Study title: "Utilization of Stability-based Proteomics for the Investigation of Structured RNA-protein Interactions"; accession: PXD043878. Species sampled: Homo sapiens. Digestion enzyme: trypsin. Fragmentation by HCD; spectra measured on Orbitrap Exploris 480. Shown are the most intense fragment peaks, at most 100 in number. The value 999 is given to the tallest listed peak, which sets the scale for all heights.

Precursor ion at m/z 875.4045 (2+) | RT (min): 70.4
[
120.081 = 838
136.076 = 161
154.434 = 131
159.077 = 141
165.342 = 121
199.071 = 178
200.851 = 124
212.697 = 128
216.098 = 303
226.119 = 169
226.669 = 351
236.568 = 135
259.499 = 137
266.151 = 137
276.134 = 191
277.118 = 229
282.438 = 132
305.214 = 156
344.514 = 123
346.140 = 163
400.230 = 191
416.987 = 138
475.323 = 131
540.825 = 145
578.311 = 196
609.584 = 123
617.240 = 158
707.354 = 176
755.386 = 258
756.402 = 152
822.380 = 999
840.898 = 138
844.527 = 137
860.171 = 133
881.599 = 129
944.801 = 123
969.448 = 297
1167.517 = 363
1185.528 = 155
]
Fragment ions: b3 578.31 | b4 707.35 | b5 822.38 | b6 969.45 | b8 1185.53 | y2-H2O 276.13 | y2-NH3 277.12 | b8-H2O 1167.52 | imm(F) 120.08 | intact tag 305.21
Assignment: (tmtpro)-SGEEDFESLASQF
ID confidence: favoured
Precursor neutral mass: 1748.794 Da